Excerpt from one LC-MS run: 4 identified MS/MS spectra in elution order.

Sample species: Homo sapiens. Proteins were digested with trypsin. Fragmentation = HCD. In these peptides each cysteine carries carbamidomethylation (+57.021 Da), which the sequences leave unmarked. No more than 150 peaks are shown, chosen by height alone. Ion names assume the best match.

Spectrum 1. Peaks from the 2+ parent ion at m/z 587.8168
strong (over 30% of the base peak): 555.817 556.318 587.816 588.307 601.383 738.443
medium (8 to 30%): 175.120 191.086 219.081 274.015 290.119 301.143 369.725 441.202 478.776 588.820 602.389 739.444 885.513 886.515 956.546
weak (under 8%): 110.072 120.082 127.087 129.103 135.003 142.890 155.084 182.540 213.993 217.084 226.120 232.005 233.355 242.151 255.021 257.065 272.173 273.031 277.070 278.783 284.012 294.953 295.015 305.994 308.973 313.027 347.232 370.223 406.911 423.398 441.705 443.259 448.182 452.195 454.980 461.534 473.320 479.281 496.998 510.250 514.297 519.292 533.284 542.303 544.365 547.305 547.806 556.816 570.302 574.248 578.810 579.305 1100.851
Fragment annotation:
* 110.07 = imm H
* 120.08 = imm F
* 155.08 = b2-CH4SO
* 175.12 = y1
* 191.09 = a2
* 219.08 = b2
* 226.12 = b3-CH4SO
* 242.15 = int AGL
* 290.12 = b3
* 369.73 = y7++
* 370.22 = y7++ iso1
* 443.26 = y8++
* 473.32 = y4
* 478.78 = y9++
* 479.28 = y9++ iso1
* 510.25 = b5-CH4SO
* 514.30 = y10++
* 544.37 = y5
* 555.82 = prec-CH4SO++
* 556.32 = prec-CH4SO++ iso1
* 556.82 = prec-CH4SO++ iso2
* 574.25 = b5
* 578.81 = prec-H2O++
* 579.31 = prec-NH3++
* 587.82 = prec++
* 601.38 = y6
* 602.39 = y6 iso1
* 738.44 = y7
* 739.44 = y7 iso1
* 885.51 = y8
* 886.52 = y8 iso1
* 956.55 = y9
Candidate: M[Oxidation]AAFHGAGLKR
Estimated confidence: very high, 99%
Calculated monoisotopic mass: 1173.6077 Da

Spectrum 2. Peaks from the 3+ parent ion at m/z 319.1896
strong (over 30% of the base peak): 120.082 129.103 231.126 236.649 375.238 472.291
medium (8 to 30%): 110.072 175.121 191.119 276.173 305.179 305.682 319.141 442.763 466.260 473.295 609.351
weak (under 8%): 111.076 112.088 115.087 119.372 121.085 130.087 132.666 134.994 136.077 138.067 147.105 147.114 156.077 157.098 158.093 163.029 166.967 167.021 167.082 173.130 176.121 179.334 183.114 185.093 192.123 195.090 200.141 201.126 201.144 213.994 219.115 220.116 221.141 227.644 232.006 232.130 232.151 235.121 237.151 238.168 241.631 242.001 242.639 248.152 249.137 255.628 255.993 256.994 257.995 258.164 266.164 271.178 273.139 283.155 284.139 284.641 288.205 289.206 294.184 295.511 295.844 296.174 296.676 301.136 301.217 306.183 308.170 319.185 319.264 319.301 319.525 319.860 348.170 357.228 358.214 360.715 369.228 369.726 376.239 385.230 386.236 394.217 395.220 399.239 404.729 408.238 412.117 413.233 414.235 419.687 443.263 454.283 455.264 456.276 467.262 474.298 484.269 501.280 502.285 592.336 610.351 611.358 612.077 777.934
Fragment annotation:
* 110.07 = imm H
* 111.08 = imm H iso1
* 112.09 = imm R-NH3
* 120.08 = imm F
* 121.09 = imm F iso1
* 157.10 = int PS-CO
* 158.09 = y1-NH3
* 167.08 = int PS-H2O
* 173.13 = int SI-CO
* 175.12 = y1
* 183.11 = int SI-H2O
* 185.09 = int PS
* 191.12 = a2
* 192.12 = a2 iso1
* 201.13 = int SI
* 219.12 = b2
* 220.12 = b2 iso1
* 227.64 = y4-H2O++
* 235.12 = int HP
* 236.65 = y4++
* 237.15 = y4++ iso1
* 238.17 = int KH-CO
* 242.64 = b4++
* 266.16 = int KH
* 271.18 = y2-NH3
* 276.17 = int FK
* 288.21 = y2
* 289.21 = y2 iso1
* 295.51 = y7+++
* 295.84 = y7+++ iso1
* 296.17 = y5-H2O++
* 296.68 = y5-H2O++ iso1
* 305.18 = y5++
* 305.68 = y5++ iso1
* 306.18 = y5++ iso2
* 357.23 = y3-H2O
* 358.21 = y3-NH3
* 360.72 = y6-NH3++
* 369.23 = y6++
* 369.73 = y6++ iso1
* 375.24 = y3
* 376.24 = y3 iso1
* 413.23 = int FKH
* 414.24 = int FKH iso1
* 442.76 = y7++
* 443.26 = y7++ iso1
* 454.28 = y4-H2O
* 455.26 = y4-NH3
* 456.28 = a4
* 466.26 = b4-H2O
* 467.26 = b4-H2O iso1
* 472.29 = y4
* 473.30 = y4 iso1
* 474.30 = y4 iso2
* 484.27 = b4
* 609.35 = y5
* 610.35 = y5 iso1
* 611.36 = y5 iso2
Candidate: AFKHPSIR
Estimated confidence: very high, 99%
Calculated monoisotopic mass: 954.5399 Da

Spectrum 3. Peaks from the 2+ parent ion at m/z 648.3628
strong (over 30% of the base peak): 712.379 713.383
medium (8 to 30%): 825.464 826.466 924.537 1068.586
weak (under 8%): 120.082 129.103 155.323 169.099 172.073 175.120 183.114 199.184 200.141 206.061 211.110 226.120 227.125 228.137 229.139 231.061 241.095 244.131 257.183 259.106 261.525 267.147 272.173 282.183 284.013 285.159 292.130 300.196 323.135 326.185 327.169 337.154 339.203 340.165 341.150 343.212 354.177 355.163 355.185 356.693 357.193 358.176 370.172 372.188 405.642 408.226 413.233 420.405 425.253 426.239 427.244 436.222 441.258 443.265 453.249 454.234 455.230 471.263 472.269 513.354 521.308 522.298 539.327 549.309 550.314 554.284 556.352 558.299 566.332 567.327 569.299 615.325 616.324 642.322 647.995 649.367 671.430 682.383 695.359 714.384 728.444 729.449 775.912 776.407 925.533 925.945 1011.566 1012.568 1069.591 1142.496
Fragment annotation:
* 169.10 = int AP
* 172.07 = int NG
* 175.12 = y1
* 200.14 = a2
* 211.11 = b2-NH3
* 226.12 = int GAP
* 227.13 = int GAP iso1
* 228.14 = b2
* 229.14 = b2 iso1
* 241.10 = int NGS-H2O
* 244.13 = int GSV
* 259.11 = int NGS
* 267.15 = b3-H2O
* 282.18 = int SVL-H2O
* 285.16 = b3
* 300.20 = int SVL
* 326.19 = y3-NH3
* 343.21 = y3
* 354.18 = b4-H2O
* 355.16 = b4-NH3
* 356.69 = y8++
* 357.19 = y8++ iso1
* 358.18 = int NGSV
* 370.17 = int PGSGA
* 372.19 = b4
* 413.23 = y9++
* 443.27 = a5
* 453.25 = b5-H2O
* 454.23 = b5-NH3
* 471.26 = b5
* 472.27 = b5 iso1
* 558.30 = y6
* 566.33 = b6-H2O
* 615.33 = y7
* 616.32 = y7 iso1
* 695.36 = y8-NH3
* 712.38 = y8
* 713.38 = y8 iso1
* 714.38 = y8 iso2
* 825.46 = y9
* 826.47 = y9 iso1
* 924.54 = y10
* 925.53 = y10 iso1
* 1011.57 = y11
* 1012.57 = y11 iso1
* 1068.59 = y12
* 1069.59 = y12 iso1
Candidate: LNGSVLPGSGAPAR
Estimated confidence: very high, 99%
Calculated monoisotopic mass: 1294.6993 Da

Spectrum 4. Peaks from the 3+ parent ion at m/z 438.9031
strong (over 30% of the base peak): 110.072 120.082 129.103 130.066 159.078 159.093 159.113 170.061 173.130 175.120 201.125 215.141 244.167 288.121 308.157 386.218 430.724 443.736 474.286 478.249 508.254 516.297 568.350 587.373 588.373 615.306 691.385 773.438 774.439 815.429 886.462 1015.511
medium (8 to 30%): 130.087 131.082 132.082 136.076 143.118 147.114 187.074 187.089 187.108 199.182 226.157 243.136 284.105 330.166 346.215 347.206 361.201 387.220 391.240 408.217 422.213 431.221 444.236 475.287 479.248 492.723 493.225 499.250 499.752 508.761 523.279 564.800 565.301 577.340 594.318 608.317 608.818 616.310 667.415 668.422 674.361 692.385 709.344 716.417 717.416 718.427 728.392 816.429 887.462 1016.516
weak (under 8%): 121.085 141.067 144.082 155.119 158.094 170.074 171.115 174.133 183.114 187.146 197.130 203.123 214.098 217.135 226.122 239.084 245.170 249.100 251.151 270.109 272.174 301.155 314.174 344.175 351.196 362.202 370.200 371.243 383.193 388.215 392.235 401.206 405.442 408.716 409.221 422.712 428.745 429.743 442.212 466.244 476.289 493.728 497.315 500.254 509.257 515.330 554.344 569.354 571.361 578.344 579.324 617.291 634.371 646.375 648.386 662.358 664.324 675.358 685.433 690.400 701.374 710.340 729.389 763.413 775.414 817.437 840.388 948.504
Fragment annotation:
* 110.07 = imm H
* 158.09 = y1-NH3
* 159.11 = a2
* 175.12 = y1
* 187.11 = b2
* 270.11 = int EAS-H2O
* 288.12 = int EAS
* 308.16 = y5++
* 314.17 = int LEA
* 330.17 = int SLE
* 347.21 = y3
* 401.21 = int SLEA
* 408.22 = y7++
* 408.72 = y7++ iso1
* 409.22 = int ASLH
* 443.74 = y8++
* 444.24 = y8++ iso1
* 478.25 = y4
* 479.25 = y4 iso1
* 499.25 = y9-H2O++
* 499.75 = y9-H2O++ iso1
* 500.25 = y9-H2O++ iso2
* 508.25 = y9++
* 564.80 = y10++
* 565.30 = y10++ iso1
* 608.32 = y11++
* 608.82 = y11++ iso1
* 615.31 = y5
* 616.31 = y5 iso1
* 728.39 = y6
* 729.39 = y6 iso1
* 815.43 = y7
* 816.43 = y7 iso1
* 817.44 = y7 iso2
* 886.46 = y8
* 887.46 = y8 iso1
* 1015.51 = y9
* 1016.52 = y9 iso1
Candidate: VSLEASLHMTAR
Estimated confidence: very high, 99%
Calculated monoisotopic mass: 1313.6762 Da